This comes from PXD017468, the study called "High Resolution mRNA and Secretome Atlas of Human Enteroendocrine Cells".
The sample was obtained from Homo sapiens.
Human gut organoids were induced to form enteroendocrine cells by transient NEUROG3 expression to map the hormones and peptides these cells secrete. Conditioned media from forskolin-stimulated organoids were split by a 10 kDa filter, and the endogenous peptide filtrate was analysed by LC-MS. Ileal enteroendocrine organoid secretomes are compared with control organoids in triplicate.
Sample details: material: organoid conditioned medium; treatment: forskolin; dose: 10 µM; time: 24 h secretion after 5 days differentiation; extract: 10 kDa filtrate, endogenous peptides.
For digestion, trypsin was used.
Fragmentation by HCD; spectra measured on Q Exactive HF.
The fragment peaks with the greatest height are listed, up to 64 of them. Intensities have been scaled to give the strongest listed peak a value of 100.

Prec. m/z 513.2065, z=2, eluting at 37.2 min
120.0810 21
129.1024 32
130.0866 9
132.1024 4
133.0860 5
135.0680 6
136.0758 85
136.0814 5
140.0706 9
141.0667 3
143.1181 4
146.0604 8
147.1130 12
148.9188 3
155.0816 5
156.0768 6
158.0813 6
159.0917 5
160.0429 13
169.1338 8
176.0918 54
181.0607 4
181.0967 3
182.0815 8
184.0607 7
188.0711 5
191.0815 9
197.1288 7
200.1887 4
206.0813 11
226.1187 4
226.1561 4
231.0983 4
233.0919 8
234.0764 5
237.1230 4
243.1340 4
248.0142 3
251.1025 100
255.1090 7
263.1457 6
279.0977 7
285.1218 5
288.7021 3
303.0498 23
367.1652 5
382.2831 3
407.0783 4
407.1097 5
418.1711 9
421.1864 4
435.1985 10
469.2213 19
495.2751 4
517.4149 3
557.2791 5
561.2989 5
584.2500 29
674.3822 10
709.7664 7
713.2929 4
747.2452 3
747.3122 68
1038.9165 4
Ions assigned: 182.0815 = y1 +Y, 469.2213 = y3 +RM, 584.2500 = y4 +D, 747.3122 = y5 +Y, 279.0977 = b2 +DY, 713.2929 = b5 +YDR, 251.1025 = a2, 435.1985 = internal YDR, 136.0758 = imm. Y
Peptide: DYYDRMY, 95%
Modifications: none | Elemental formula: C46H60N10O15S | Calculated mass: 1024.3960 Da | Intensity explained: 44% | Bond coverage: 5 of 6 | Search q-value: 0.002 | Protein match: Heterogeneous nuclear ribonucleoproteins C1/C2 (HNRNPC, P07910) | Position in protein: 131-137 | Protein's organism: Homo sapiens | Specificity: one end was not made by the enzyme | Residues whose order the peaks leave open: D1-Y2